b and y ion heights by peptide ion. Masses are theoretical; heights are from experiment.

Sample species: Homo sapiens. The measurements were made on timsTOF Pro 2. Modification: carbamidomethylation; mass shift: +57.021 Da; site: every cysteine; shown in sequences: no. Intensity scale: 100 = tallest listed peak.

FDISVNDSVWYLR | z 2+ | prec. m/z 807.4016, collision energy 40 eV
263.103; 95 <b2>
376.187; 87 <b3>
451.266; 100 <y3>
463.219; 75 <b4>
562.287; 63 <b5>
637.346; 37 <y4>
676.330; 60 <b6>
736.414; 46 <y5>
823.446; 70 <y6>
878.389; 38 <b8>
938.473; 75 <y7>
977.457; 44 <b9>
1052.516; 75 <y8>
1151.584; 92 <y9>
1163.537; 54 <b10>
1238.616; 73 <y10>
1351.700; 74 <y11>
1466.727; 43 <y12>

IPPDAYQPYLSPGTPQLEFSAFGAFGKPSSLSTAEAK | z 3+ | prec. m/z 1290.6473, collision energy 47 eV
494.261; 74 <b5>
657.324; 100 <b6>
785.383; 55 <b7>
990.510; 68 <y10>
1313.163; 55 <y26^2>

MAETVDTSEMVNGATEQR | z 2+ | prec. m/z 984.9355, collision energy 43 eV
303.178; 43 <y2>
432.220; 100 <y3>
433.175; 53 <b4>
532.244; 41 <b5>
533.268; 38 <y4>
604.305; 45 <y5>
647.271; 5 <b6>
661.326; 57 <y6>
748.318; 48 <b7>
775.369; 57 <y7>
835.350; 60 <b8>
874.438; 19 <y8>
964.393; 39 <b9>
1005.478; 31 <y9>
1095.433; 6 <b10>
1134.521; 40 <y10>
1194.502; 20 <b11>
1221.553; 31 <y11>
1308.545; 25 <b12>
1322.600; 28 <y12>
1437.627; 11 <y13>

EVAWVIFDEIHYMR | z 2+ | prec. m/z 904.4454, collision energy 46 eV
300.155; 25 <b3>
486.235; 100 <b4>
585.303; 71 <b5>
606.282; 43 <y4>
698.387; 58 <b6>
719.366; 66 <y5>
845.456; 31 <b7>
963.435; 70 <y7>
1089.525; 69 <b9>
1110.504; 82 <y8>
1223.588; 85 <y9>
1322.656; 55 <y10>

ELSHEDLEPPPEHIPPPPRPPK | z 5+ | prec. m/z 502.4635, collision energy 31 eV
297.690; 100 <y5^2>
341.218; 95 <y3>
346.216; 45 <y6^2>
394.742; 84 <y7^2>
443.269; 51 <y8^2>
594.372; 39 <y5>
691.425; 36 <y6>
711.294; 46 <b6>
729.914; 84 <y13^2>
778.441; 60 <y14^2>
788.478; 32 <y7>
824.378; 61 <b7>
885.531; 27 <y8>
953.421; 19 <b8>
1050.474; 5 <b9>
1555.874; 5 <y14>

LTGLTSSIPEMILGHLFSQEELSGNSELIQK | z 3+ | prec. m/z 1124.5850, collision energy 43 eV
275.171; 47 <y2>
385.245; 50 <b4>
388.255; 36 <y3>
486.292; 43 <b5>
501.340; 48 <y4>
573.324; 65 <b6>
630.382; 96 <y5>
660.356; 37 <b7>
773.440; 52 <b8>
832.458; 86 <b16^2>
888.479; 53 <y8>
905.992; 100 <b17^2>
975.511; 46 <y9>
979.995; 48 <y17^2>
999.536; 39 <b10>
1065.047; 38 <y19^2>
1088.595; 23 <y10>
1130.576; 29 <b11>
1199.122; 67 <b22^2>
1242.638; 60 <b23^2>
1243.660; 50 <b12>
1300.157; 38 <y23^2>
1328.170; 50 <b25^2>
1494.255; 98 <y27^2>

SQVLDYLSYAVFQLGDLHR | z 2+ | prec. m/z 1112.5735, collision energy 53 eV
216.098; 100 <b2>
315.166; 64 <b3>
428.250; 43 <b4>
540.289; 49 <y4>
543.277; 7 <b5>
597.310; 67 <y5>
706.341; 35 <b6>
710.394; 51 <y6>
819.425; 44 <b7>
838.453; 21 <y7>
906.457; 66 <b8>
985.521; 45 <y8>
1069.520; 41 <b9>
1084.590; 54 <y9>
1140.557; 28 <b10>
1155.627; 51 <y10>
1239.626; 41 <b11>
1318.690; 62 <y11>
1405.722; 48 <y12>
1518.806; 26 <y13>